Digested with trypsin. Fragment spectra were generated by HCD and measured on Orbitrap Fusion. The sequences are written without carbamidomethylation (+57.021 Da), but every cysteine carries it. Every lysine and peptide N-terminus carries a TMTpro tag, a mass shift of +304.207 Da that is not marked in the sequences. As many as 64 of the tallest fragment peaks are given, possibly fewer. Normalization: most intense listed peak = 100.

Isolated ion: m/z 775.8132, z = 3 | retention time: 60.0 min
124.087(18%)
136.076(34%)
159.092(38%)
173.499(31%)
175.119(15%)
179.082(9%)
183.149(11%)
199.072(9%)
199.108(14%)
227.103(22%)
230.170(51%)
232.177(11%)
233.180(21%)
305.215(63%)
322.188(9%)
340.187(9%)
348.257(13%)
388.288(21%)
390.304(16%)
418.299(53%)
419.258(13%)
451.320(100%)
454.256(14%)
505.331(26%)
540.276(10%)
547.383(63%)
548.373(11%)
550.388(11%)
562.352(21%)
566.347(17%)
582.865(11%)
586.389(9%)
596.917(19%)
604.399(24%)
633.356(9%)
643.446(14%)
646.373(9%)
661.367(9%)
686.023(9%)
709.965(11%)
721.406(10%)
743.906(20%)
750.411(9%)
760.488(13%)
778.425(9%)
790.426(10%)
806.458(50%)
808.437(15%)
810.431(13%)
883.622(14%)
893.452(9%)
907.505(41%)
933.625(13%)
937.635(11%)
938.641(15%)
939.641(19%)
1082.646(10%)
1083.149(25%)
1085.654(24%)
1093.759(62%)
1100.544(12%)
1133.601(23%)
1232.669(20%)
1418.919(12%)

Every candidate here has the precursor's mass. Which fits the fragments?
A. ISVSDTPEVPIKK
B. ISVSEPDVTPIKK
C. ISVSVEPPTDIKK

Selected: A, ISVSDTPEVPIKK. Per candidate, the matched b and y ions number 15 for A, 8 for B and 5 for C.

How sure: very high, 99%
Peak labels:
* 451.320 = y1
* 547.383 = y4++
* 305.215 = tag ion
* 1093.759 = y4
* 418.299 = b1
* 806.458 = b5
* 907.505 = b6
* 505.331 = b2
* 604.399 = b3
* 1133.601 = b8
* 227.103 = internal-PE
* 1232.669 = b9
* 596.917 = y5++
* 390.304 = a1
* 883.622 = y2
* 199.108 = internal-TP
* 643.446 = internal-PIK
* 760.488 = y8++
* 1418.919 = y7
* 709.965 = y7++
* 586.389 = b3-H2O